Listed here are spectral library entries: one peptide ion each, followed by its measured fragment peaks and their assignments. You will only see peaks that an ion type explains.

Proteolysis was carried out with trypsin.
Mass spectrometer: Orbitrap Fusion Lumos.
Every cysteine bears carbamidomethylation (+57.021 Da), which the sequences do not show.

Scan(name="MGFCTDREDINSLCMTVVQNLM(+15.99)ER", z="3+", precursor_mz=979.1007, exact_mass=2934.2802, peakList={104.05: (1001, "immonium M"), 120.08: (1744, "immonium F"), 133.04: (2606, "immonium C(cam)"), 175.12: (2087, "y1+"), 189.07: (734, "b2+"), 201.12: (900, "internal-SL"), 228.13: (956, "internal-IN"), 292.08: (922, "internal-CM"), 336.13: (859, "b3+"), 375.11: (3277, "internal-CMT-H2O"), 393.12: (995, "internal-CMT"), 500.28: (801, "y4-CH4SO+"), 556.71: (1399, "b9++"), 614.33: (2953, "y5-CH4SO+"), 678.32: (1680, "y5+"), 742.39: (3837, "y6-CH4SO+"), 806.38: (3735, "y6+"), 841.45: (9999, "y7-CH4SO+"), 905.45: (6464, "y7+"), 940.52: (3712, "y8-CH4SO+"), 1004.53: (2985, "y8+"), 1041.56: (5072, "y9-CH4SO+"), 1105.57: (4011, "y9+"), 1112.42: (5843, "b9+"), 1172.61: (2056, "y10-CH4SO+"), 1225.49: (1846, "b10+"), 1236.61: (1268, "y10+"), 1332.64: (4383, "y11-CH4SO+"), 1339.53: (4481, "b11+"), 1408.56: (4587, "b12-H2O+"), 1426.57: (4066, "b12+"), 1511.67: (1337, "a13+"), 1512.66: (1849, "a13+ M+1"), 1539.66: (2733, "b13+")})
Confidence in the match: very strong